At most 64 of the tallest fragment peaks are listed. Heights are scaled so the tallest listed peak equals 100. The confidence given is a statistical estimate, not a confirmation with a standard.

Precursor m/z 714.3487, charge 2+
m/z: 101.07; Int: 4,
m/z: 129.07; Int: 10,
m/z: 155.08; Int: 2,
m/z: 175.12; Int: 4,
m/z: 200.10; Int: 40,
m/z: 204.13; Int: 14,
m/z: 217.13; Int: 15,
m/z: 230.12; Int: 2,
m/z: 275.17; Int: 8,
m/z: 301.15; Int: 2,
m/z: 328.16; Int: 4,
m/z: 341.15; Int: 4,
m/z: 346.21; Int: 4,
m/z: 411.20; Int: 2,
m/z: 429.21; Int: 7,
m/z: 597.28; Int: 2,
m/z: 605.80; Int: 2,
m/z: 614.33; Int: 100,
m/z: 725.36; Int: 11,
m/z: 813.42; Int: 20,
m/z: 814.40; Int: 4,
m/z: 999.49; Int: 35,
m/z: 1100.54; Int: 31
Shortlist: {"GAAQTGEAQPGNAAGK": "99%"}
Mods: none | Calculated monoisotopic mass: 1426.6801 Da | Mass error: +1.9 ppm | Protein: Multidrug efflux transport system-putative membrane fusion protein (mdtA, Q88GY1) | Location: 417-432 | Observed mass: 1426.683 Da | Order not fixed by the main ion series: G1-A2, G6-E7, A8-Q9, P10-N12, G15-K16
Fragment annotation: 614.33 [y7] | 200.10 [b3] | 999.49 [y11] | 1100.54 [y12] | 813.42 [y9] | 204.13 [y2] | 725.36 [y8-NH3] | 129.07 [b2] | 275.17 [y3] | 429.21 [b5] | 101.07 [a2] | 346.21 [y4] | 328.16 [b4] | 411.20 [b5-H2O] | 155.08 [PG internal] | 605.80 [y13-H2O(2+)] | 301.15 [AQT internal] | 230.12 [QT internal]

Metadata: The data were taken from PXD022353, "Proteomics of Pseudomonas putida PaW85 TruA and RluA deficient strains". Species: Pseudomonas putida KT2440. Recorded for this sample: strain: PaW85 (KT2440 isogenic); material: whole cells; genotype: rluA deletion; medium: M9 glucose + casamino acids; time: mid-log phase. The protease here was trypsin. Instrument | LTQ Orbitrap XL.